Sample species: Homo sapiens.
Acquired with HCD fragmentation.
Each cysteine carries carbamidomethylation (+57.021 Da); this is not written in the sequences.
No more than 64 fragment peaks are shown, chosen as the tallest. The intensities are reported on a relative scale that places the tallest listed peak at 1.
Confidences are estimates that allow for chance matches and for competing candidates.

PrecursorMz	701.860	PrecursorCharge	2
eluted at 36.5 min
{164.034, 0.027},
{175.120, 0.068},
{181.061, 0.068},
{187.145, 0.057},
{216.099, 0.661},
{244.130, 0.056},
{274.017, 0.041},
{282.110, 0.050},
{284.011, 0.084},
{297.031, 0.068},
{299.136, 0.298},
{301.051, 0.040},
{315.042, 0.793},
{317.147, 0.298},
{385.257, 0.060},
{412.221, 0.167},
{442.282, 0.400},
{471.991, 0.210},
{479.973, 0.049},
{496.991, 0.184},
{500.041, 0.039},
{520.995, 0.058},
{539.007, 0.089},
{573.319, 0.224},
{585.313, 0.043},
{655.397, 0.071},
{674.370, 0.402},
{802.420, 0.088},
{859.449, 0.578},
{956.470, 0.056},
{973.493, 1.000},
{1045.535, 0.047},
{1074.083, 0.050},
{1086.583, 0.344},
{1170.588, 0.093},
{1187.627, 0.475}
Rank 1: SQTLNGQTMGPLR
Confidence in the match: confident, 99%
PTMs: none
Theoretical neutral mass: 1401.7034 Da
Bonds covered: 10 of 12
Protein match: Mastermind-like protein 2 (MAML2, Q8IZL2)
Residues: 1033-1045
Taxon: Homo sapiens
Measured neutral mass: 1401.705 Da
Order not shown by the fragments: S1-Q2, P11-L12
Peak identities: y1 +R at 175.120; y3 +PL at 385.257; y4 +G at 442.282; y5 +M at 573.319; y6 +T at 674.370; y7 +Q at 802.420; y8 +G at 859.449; y9 +N at 973.493; y10 +L at 1086.583; y11 +T at 1187.627; b2 +SQ at 216.099; b3 +T at 317.147; y9-NH3 at 956.470; y11-NH3 at 1170.588; y11-H2O++ at 585.313; b3-H2O at 299.136; b4-H2O at 412.221